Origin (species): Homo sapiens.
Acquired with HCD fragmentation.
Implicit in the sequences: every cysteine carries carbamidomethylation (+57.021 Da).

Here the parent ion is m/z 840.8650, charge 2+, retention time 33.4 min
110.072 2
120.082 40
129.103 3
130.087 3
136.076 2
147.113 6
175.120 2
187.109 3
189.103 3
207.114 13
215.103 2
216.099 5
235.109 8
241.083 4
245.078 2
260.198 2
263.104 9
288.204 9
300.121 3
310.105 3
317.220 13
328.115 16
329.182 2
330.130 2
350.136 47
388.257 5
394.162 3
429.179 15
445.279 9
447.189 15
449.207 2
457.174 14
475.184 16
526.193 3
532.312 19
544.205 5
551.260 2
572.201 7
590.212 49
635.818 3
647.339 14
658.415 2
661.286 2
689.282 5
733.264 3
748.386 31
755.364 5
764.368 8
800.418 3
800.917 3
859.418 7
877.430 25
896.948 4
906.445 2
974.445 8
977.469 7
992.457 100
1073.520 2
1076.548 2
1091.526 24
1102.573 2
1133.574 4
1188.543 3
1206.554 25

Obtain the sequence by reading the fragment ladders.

The precursor appears at m/z 840.8650 with charge 2+; its neutral mass is 1679.715 Da.

The y series goes from the C-terminus, and its starting value is water plus a proton (19.018):
y1 147.113: +128.095 = K
y2 260.198: +113.085 = L/I
y3 317.220: +57.022 = G
y4 388.257: +71.037 = A
y5 445.279: +57.022 = G
y6 532.312: +87.033 = S
y7 647.339: +115.027 = D
y8 748.386: +101.047 = T
y9 877.430: +129.044 = E
y10 992.457: +115.027 = D
y11 1091.526: +99.069 = V
y12 1206.554: +115.028 = D
The gap from the last y ion to the whole peptide (MH+) is 474.17, which corresponds to residues left unassigned

b ions in order from the N-terminus, measured from a proton (1.007):
b 241.083: +240.076 = residues left unassigned
b 328.115: +87.032 = S
b 475.184: +147.069 = F
b 590.212: +115.028 = D
b 689.282: +99.070 = V

Combined: [240.076 Da]SFDVDETDSGAGLK. These steps give only the mass of each gap. L stands for leucine or isoleucine, which have the same mass.

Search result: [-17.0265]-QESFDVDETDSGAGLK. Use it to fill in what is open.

240.076 Da is [-17.0265]-QE, whose residues add up to 240.075.
Total: 1679.716 Da calculated, 1679.715 Da from the precursor.

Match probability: 0.99
Marked peaks: 120.082 (imm. F), 129.103 (y1-H2O), 130.087 (y1-NH3), 147.113 (y1), 187.109 (internal-DV-CO), 207.114 (internal-SF-CO), 215.103 (internal-DV), 216.099 (internal-SGA), 235.109 (internal-SF), 241.083 (b2), 245.078 (internal-DE), 260.198 (y2), 263.104 (internal-FD), 300.121 (a3), 310.105 (b3-H2O), 317.220 (y3), 328.115 (b3), 330.130 (internal-DVD), 350.136 (internal-SFD), 388.257 (y4), 445.279 (y5), 447.189 (a4), 449.207 (internal-SFDV), 457.174 (b4-H2O), 475.184 (b4), 532.312 (y6), 572.201 (b5-H2O), 590.212 (b5), 647.339 (y7), 661.286 (a6), 689.282 (b6), 748.386 (y8), 859.418 (y9-H2O), 877.430 (y9), 974.445 (y10-H2O), 992.457 (y10), 1073.520 (y11-H2O), 1091.526 (y11), 1188.543 (y12-H2O), 1206.554 (y12)